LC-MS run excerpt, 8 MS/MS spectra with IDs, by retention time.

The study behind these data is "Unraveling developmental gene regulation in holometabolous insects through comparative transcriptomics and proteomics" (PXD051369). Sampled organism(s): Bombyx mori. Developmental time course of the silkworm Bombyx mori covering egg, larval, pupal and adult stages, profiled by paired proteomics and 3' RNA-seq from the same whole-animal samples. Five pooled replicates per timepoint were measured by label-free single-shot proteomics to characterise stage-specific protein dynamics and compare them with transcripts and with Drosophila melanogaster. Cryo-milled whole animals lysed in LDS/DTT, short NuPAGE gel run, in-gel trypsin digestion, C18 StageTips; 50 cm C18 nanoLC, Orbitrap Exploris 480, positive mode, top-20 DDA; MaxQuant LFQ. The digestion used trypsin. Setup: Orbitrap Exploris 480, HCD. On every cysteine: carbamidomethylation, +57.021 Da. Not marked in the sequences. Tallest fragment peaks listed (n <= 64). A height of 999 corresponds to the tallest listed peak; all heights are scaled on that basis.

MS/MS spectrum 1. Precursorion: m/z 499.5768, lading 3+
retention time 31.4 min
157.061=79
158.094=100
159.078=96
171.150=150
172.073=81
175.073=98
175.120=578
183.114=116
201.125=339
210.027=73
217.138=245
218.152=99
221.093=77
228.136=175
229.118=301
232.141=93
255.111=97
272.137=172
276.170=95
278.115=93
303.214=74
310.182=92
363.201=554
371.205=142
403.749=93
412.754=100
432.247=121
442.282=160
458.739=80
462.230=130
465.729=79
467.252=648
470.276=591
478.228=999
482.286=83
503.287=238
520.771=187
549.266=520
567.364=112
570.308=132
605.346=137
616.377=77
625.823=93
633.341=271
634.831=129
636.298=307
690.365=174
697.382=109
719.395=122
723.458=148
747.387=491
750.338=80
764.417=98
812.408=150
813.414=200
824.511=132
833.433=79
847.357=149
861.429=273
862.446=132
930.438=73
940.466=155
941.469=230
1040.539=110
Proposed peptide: DRVVYGGNSADSTR
ID confidence: 99%
PTMs: none; Backbone bonds with an ion: 12 of 13; Measured neutral mass: 1495.709 Da; Order taken from the database: D1-R2
Interpreted peaks: 175.120: y1, 276.170: y2, 363.201: y3, 478.228: y4, 549.266: y5, 636.298: y6, 750.338: y7, 272.137: b2, 371.205: b3, 470.276: b4, 633.341: b5, 690.365: b6, 747.387: b7, 861.429: b8, 158.094: y1-NH3, 847.357: y9-NH3, 255.111: b2-NH3, 930.438: b9-H2O, 465.729: b9-H2O++, 442.282: a4, 605.346: a5, 833.433: a8, 159.078: internal SA, 172.073: internal GN, 221.093: internal YG, 278.115: internal YGG
Probable second peptide in the scan: GAVEVVQDEQHKR (3+), giving 228.136: b3, 303.214: y2, 697.382: y5, 812.408: y6, 940.466: y7

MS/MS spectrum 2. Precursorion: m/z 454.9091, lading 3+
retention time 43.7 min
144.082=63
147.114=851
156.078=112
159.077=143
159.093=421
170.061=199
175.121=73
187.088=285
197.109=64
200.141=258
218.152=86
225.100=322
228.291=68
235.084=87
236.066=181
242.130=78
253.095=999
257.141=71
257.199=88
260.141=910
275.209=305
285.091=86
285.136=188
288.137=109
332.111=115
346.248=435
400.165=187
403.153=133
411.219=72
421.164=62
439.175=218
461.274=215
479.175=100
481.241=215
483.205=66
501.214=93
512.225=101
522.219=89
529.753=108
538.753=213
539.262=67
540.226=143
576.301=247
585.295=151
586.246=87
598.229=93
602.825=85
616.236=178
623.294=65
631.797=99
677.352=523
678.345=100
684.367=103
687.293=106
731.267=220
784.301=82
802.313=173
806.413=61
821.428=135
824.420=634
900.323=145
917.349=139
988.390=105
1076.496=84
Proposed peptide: SAGGIGVHVHCIR
ID confidence: 90%
PTMs: only the fixed ones; Backbone bonds with an ion: 5 of 12; Source protein: Ribonucleoside-diphosphate reductase (101741714, A0A8R2ALM6); Measured neutral mass: 1361.705 Da; Order taken from the database: S1-A2, G3-V7, H10-I12
Interpreted peaks: 175.121: y1, 585.295: y4, 684.367: y5, 821.428: y6, 411.219: y6++, 602.825: y11++, 159.077: b2
Probable second peptide in the scan: TWDHFTDDAKK (3+), giving 147.114: y1, 275.209: y2, 288.137: b2, 346.248: y3, 461.274: y4, 540.226: b4, 576.301: y5, 677.352: y6, 687.293: b5, 824.420: y7

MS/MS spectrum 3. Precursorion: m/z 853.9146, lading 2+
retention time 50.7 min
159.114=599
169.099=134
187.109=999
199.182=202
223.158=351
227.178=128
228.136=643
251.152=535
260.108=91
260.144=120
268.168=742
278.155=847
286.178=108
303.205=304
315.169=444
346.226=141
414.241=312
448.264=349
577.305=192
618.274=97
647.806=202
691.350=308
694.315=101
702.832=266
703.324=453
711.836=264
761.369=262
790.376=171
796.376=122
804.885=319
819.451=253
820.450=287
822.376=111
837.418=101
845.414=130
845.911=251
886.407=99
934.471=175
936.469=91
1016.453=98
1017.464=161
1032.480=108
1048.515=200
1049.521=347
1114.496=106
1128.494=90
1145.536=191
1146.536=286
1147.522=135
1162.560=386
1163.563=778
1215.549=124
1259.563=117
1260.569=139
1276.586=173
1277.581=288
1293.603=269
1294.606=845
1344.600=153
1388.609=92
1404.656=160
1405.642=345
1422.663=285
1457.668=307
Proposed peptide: VSVQMNNDKNEGLMK
ID confidence: 99%
PTMs: none; Backbone bonds with an ion: 11 of 14; Measured neutral mass: 1705.815 Da; Order taken from the database: V1-S2, G12-L13, M14-K15
Interpreted peaks: 278.155: y2, 448.264: y4, 577.305: y5, 691.350: y6, 819.451: y7, 934.471: y8, 1048.515: y9, 1162.560: y10, 1293.603: y11, 187.109: b2, 286.178: b3, 414.241: b4, 260.144: y2-H2O, 1145.536: y10-NH3, 1276.586: y11-NH3, 169.099: b2-H2O, 268.168: b3-H2O, 159.114: a2, 845.414: parent-NH3++, 315.169: internal SVQ, 845.911: parent-NH3++ iso1

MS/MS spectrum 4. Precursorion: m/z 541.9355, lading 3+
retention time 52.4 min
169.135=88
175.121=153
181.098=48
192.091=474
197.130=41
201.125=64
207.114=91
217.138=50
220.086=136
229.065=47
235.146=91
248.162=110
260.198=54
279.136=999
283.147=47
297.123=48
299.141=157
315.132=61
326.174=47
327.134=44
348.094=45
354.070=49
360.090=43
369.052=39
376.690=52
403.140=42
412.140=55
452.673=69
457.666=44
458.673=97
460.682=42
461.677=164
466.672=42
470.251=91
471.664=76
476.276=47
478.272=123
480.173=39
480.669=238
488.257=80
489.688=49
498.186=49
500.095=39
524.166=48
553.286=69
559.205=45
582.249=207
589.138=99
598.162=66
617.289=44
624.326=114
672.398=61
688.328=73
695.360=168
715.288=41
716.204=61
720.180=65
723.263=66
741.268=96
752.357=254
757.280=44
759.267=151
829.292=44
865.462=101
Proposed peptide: HGGCLGLGLAAM[+15.9949]GTHR
ID confidence: 99%
PTMs: oxidation on M12; Backbone bonds with an ion: 8 of 15; Source protein: 26S proteasome non-ATPase regulatory subunit 1 (A0A8R2AM35); Measured neutral mass: 1622.785 Da; Order taken from the database: H1-C4, L5-G6, L7-G8, L9-A10, T14-H15
Interpreted peaks: 175.121: y1, 207.114: y3++, 470.251: y4, 617.289: y5, 688.328: y6, 412.140: b4, 582.249: b6, 752.357: b8, 553.286: y5-CH4SO, 624.326: y6-CH4SO, 695.360: y7-CH4SO

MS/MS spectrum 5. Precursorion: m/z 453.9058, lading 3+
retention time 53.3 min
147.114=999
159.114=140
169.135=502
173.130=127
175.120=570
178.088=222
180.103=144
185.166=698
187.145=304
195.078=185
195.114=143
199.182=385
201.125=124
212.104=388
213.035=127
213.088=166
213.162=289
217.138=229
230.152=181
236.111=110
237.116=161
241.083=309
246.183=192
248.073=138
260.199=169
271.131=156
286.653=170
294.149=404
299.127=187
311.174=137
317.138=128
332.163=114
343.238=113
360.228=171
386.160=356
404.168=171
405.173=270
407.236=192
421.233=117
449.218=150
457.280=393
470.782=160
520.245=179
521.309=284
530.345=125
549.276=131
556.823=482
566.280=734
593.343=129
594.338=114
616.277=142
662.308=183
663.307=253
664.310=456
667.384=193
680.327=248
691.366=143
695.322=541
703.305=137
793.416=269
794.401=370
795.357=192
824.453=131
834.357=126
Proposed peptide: SCATVQWVRPR
ID confidence: 90%
PTMs: only the fixed ones; Backbone bonds with an ion: 4 of 10; Source protein: 26S proteasome non-ATPase regulatory subunit 13 (693113, Q2F5J1); Measured neutral mass: 1358.696 Da; Order taken from the database: S1-C2, V5-P10
Interpreted peaks: 175.120: y1, 470.782: y7++, 521.309: y8++, 556.823: y9++, 248.073: b2, 824.453: y6-NH3

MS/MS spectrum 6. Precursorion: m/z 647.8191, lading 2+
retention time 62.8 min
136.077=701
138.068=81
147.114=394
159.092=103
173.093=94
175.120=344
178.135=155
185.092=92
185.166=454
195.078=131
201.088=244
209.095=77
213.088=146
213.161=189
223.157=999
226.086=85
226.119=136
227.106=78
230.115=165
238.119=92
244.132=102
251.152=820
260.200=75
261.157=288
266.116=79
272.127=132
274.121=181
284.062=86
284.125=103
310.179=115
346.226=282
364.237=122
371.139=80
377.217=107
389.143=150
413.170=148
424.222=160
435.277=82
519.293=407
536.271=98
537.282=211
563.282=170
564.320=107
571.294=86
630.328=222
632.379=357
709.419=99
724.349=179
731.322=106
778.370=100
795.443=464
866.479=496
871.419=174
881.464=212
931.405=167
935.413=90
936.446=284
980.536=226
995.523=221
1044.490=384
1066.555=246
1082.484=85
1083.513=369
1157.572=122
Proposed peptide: HLLAECFYNK
ID confidence: 99%
PTMs: only the fixed ones; Backbone bonds with an ion: 9 of 9; Source protein: TROVE domain-containing protein (A0A8R1WIG7); Measured neutral mass: 1293.624 Da; Order taken from the database: none
Interpreted peaks: 147.114: y1, 261.157: y2, 424.222: y3, 571.294: y4, 731.322: y5, 931.405: y7, 1044.490: y8, 1157.572: y9, 251.152: b2, 364.237: b3, 435.277: b4, 564.320: b5, 724.349: b6, 871.419: b7, 244.132: y2-NH3, 346.226: b3-H2O, 223.157: a2, 136.077: immonium Y
Probable second peptide in the scan: VIFGTNTADTTR (2+), giving 175.120: y1, 213.161: b2, 377.217: y3, 563.282: y5, 778.370: y7, 936.446: y9, 1083.513: y10

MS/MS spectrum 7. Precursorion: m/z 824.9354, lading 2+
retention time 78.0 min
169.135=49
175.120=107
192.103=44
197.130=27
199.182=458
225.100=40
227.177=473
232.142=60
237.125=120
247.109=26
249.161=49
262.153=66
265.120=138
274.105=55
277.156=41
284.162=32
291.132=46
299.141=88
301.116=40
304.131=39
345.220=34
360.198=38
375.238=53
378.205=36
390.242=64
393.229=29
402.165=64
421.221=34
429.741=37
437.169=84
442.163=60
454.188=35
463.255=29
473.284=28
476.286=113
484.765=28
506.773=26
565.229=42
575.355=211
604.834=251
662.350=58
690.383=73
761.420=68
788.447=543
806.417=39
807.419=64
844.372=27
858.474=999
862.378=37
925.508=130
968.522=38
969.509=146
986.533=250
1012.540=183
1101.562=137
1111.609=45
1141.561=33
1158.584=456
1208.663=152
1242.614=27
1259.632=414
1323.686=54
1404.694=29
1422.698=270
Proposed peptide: ILYTGDQPADVTLSR
ID confidence: 99%
PTMs: none; Backbone bonds with an ion: 13 of 14; Measured neutral mass: 1647.856 Da; Order taken from the database: none
Interpreted peaks: 175.120: y1, 262.153: y2, 375.238: y3, 476.286: y4, 575.355: y5, 690.383: y6, 761.420: y7, 858.474: y8, 429.741: y8++, 986.533: y9, 1101.562: y10, 1158.584: y11, 1259.632: y12, 1422.698: y13, 227.177: b2, 390.242: b3, 968.522: y9-H2O, 969.509: y9-NH3, 484.765: y9-H2O++, 1141.561: y11-NH3, 1242.614: y12-NH3, 1404.694: y13-H2O, 473.284: b4-H2O, 199.182: a2, 237.125: internal YT-CO, 247.109: internal YT-H2O, 249.161: internal LY-CO, 265.120: internal YT, 274.105: internal TGD, 277.156: internal LY, 301.116: internal GDQ, 360.198: internal LYT-H2O, 378.205: internal LYT, 402.165: internal TGDQ, 437.169: internal YTGD

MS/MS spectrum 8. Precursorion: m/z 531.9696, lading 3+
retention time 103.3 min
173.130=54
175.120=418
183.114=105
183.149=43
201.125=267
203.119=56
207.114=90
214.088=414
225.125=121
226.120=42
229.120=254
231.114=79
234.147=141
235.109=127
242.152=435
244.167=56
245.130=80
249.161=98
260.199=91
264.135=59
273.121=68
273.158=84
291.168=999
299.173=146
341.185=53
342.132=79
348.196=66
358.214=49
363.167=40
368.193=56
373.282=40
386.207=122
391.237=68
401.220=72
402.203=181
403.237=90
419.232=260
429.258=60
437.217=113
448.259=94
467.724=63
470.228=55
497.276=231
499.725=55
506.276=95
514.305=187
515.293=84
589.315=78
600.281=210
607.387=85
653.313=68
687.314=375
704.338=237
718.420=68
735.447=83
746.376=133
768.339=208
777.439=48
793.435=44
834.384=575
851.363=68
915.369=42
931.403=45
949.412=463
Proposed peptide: YLKPDEIQSFLLK
ID confidence: 90%
PTMs: none; Backbone bonds with an ion: 5 of 12; Source protein: Uncharacterized protein (A0A8R2M2D5); Measured neutral mass: 1592.887 Da; Order taken from the database: Y1-E6, S9-F10, L12-K13
Interpreted peaks: 260.199: y2, 373.282: y3, 607.387: y5, 735.447: y6, 746.376: b6, 718.420: y6-NH3, 249.161: a2
Probable second peptide in the scan: IDFSYFDR (2+), giving 175.120: y1, 229.120: b2, 437.217: y3, 600.281: y4, 687.314: y5, 834.384: y6, 949.412: y7